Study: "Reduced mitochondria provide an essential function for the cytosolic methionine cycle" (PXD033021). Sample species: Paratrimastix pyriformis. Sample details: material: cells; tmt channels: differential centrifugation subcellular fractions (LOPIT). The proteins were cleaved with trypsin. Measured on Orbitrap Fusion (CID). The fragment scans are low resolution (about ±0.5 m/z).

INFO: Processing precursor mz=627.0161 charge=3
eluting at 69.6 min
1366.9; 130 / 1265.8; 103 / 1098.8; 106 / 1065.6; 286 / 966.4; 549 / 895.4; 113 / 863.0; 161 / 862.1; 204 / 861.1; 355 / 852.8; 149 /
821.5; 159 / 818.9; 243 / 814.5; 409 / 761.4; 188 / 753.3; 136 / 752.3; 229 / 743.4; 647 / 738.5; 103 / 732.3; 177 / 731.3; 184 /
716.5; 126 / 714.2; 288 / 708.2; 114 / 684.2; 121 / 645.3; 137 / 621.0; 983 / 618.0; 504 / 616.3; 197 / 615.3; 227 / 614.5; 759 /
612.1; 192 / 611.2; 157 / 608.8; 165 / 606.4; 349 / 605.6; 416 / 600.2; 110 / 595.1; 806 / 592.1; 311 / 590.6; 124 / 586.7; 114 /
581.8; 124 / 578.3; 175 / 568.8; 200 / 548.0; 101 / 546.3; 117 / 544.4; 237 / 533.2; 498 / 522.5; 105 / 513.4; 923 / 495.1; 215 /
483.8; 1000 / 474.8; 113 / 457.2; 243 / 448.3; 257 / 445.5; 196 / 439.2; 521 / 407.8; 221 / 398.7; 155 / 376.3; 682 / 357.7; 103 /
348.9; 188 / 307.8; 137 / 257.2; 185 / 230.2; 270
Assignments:
| m/z | ion |
|---|---|
| 376.3 | y(1) |
| 513.4 | y(2) |
| 257.2 | y(2)++ |
| 614.5 | y(3) |
| 307.8 | y(3)++ |
| 743.4 | y(4) |
| 814.5 | y(5) |
| 407.8 | y(5)++ |
| 618.0 | y(9)++ |
| 445.5 | b(3) |
| 544.4 | b(4) |
| 645.3 | b(5) |
| 895.4 | b(7) |
| 448.3 | b(7)++ |
| 966.4 | b(8) |
| 483.8 | b(8)++ |
| 1065.6 | b(9) |
| 533.2 | b(9)++ |
| 568.8 | b(10)++ |
| 1265.8 | b(11) |
| 1366.9 | b(12) |
| 684.2 | b(12)++ |
| 752.3 | b(13)++ |
| 439.2 | b(7)-H2O++ |
| 474.8 | b(8)-H2O++ |
| 621.0 | precursor-H2O+++ |
| 615.3 | y(3) isotope |
Best hit: [TMT6plex]-ASGVTSYAVAETHK[TMT6plex] (firm)
Modified residues: a TMT 6/10/11-plex tag on the N-terminus and a TMT 6/10/11-plex tag on K14; Elemental formula: C77[13C]8H137N19[15N]2O26; Calculated mass: 1878.0253 Da; Share of listed intensity explained: 58%; Bond coverage: 10 of 13; Protein: phosphoglycerate mutase (2,3-diphosphoglycerate-independent) (iPGM, A0SNX3); Protein's organism: Paratrimastix pyriformis; Precursor neutral mass: 1878.026 Da; Order not fixed by the main ion series: A1-G3, S6-Y7